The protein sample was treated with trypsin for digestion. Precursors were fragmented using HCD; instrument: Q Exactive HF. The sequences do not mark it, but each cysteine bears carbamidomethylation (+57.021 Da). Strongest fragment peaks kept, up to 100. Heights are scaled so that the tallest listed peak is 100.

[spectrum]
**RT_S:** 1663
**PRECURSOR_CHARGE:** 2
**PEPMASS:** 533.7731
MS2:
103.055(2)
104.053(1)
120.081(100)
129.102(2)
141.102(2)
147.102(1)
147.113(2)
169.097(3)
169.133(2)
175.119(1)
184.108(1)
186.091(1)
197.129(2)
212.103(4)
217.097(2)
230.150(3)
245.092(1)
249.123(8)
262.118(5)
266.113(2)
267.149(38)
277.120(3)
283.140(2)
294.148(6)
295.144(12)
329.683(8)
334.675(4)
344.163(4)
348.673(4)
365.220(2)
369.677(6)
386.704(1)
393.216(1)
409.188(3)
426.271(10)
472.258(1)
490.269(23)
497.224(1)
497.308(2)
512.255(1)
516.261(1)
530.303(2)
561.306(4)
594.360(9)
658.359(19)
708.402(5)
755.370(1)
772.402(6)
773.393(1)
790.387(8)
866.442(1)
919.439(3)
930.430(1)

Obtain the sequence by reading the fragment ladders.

The precursor sits at m/z 533.7731 with charge 2+, so the neutral mass is 1065.532 Da.

y-ion series, C-terminus onward, starting at 19.018 (water plus a proton):
y1 147.113: +128.095 = K
y2 294.148: +147.035 = M(+15.99)
y3 393.216: +99.068 = V
y4 490.269: +97.053 = P
y5 561.306: +71.037 = A
y6 658.359: +97.053 = P
y7 772.402: +114.043 = N
Difference between MH+ and the last y ion: 294.14 = a gap consistent with F + F

We read the b series from the N-terminus, starting from a proton (1.007):
b2 295.144: +294.137 = a gap consistent with F + F
b3 409.188: +114.044 = N
b 773.393: +364.205 = a gap that this step does not resolve
Final b -> MH+ less water: 275.14 = a gap that may be F + Q, or K + M(+15.99) (this step gives no order)

Result: <294.137>NPAPVM[Oxidation]K, incomplete where a mass is shown.

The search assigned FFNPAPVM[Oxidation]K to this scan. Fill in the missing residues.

- FF: calculated 294.137, observed 294.137
Whole peptide: calculated 1065.532 Da, measured 1065.532.

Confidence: 99%
Fragment matches:
* 147.11 = y1
* 294.15 = y2
* 393.22 = y3
* 490.27 = y4
* 561.31 = y5
* 658.36 = y6
* 329.68 = y6 2+
* 772.40 = y7
* 386.70 = y7 2+
* 295.14 = b2
* 409.19 = b3
* 773.39 = b7
* 129.10 = y1-H2O
* 230.15 = y2-CH4SO
* 277.12 = y2-NH3
* 426.27 = y4-CH4SO
* 472.26 = y4-H2O
* 497.31 = y5-CH4SO
* 594.36 = y6-CH4SO
* 708.40 = y7-CH4SO
* 755.37 = y7-NH3
* 267.15 = a2
* 141.10 = int. PA-CO
* 169.10 = int. PA
* 169.13 = int. PV-CO
* 184.11 = int. NP-CO
* 197.13 = int. PV
* 212.10 = int. NP
* 262.12 = int. FN
* 283.14 = int. NPA
* 344.16 = int. PVM[Oxidation]
* 365.22 = int. PAPV
* 512.26 = int. PAPVM[Oxidation]
* 104.05 = imm(M)
* 120.08 = imm(F)